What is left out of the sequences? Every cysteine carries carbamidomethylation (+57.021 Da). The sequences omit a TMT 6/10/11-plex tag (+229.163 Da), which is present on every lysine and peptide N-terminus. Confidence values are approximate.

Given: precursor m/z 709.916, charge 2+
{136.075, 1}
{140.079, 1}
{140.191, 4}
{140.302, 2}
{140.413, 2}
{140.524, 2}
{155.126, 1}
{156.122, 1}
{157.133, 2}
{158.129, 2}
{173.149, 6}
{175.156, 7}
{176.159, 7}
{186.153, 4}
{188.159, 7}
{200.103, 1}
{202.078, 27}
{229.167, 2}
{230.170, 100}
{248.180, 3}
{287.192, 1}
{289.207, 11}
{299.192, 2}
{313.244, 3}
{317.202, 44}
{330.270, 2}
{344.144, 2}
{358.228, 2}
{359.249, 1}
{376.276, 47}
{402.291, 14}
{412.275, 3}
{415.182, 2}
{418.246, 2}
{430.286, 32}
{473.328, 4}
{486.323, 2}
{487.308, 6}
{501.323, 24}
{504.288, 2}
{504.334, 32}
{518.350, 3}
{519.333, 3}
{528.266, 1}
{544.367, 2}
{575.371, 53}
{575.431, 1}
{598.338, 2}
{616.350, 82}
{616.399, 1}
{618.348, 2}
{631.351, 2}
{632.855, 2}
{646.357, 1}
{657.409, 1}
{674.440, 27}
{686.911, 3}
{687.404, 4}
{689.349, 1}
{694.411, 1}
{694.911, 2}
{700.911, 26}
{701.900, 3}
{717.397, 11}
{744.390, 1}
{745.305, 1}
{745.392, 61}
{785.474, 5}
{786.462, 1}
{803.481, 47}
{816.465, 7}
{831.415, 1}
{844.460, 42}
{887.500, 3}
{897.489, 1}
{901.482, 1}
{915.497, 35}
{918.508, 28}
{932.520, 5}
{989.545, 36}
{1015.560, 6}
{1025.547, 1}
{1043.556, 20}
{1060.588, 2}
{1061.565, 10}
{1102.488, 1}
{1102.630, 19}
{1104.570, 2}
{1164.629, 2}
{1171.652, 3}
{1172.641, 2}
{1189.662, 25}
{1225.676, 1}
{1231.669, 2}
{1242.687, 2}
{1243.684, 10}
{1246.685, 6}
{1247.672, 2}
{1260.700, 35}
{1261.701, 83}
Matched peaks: 376.276 is y1 +K, 504.334 is y2 +Q, 575.371 is y3 +A, 674.440 is y4 +V, 803.481 is y5 +E, 918.508 is y6 +D, 989.545 is y7 +A, 1102.630 is y8 +L, 317.202 is b1 +S, 430.286 is b2 +L, 501.323 is b3 +A, 616.350 is b4 +D, 745.392 is b5 +E, 844.460 is b6 +V, 915.497 is b7 +A, 1043.556 is b8 +Q, 359.249 is y1-NH3, 486.323 is y2-H2O, 487.308 is y2-NH3, 657.409 is y4-NH3, 785.474 is y5-H2O, 786.462 is y5-NH3, 901.482 is y6-NH3, 412.275 is b2-H2O, 598.338 is b4-H2O, 897.489 is b7-H2O, 1025.547 is b8-H2O, 289.207 is a1, 402.291 is a2, 473.328 is a3, 717.397 is a5, 816.465 is a6, 887.500 is a7, 1015.560 is a8, 700.911 is p-H2O++, 200.103 is internal-AQ, 344.144 is internal-DEV, 415.182 is internal-ADEV, 230.170 is whole tag
Likeliest peptide: SLADEVAQK (confident)
Modifications: only the fixed ones; Chemical formula: C56[13C]8H109N13[15N]2O20; Intensity explained: 72%; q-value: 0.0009; Observed mass: 1417.817 Da; Order not shown by the fragments: none

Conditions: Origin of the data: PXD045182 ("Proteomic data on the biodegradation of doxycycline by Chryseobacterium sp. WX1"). organism=Chryseobacterium sp. P567. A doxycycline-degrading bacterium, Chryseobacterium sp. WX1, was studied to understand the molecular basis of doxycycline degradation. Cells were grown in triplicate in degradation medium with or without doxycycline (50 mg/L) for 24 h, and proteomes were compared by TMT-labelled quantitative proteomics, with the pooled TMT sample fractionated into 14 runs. Cells lysed in 8 M urea/1% SDS with sonication, BCA quantified, reduced, alkylated, digested; peptides TMT-labelled, pooled, fractionated by high-pH C18 UPLC; fractions analysed on Orbitrap Exploris 480. Experimental condition: strain: WX1; material: cells; time: 24 h; medium: doxycycline degradation medium. The protease used was trypsin. Measured on Orbitrap Exploris 480 (HCD).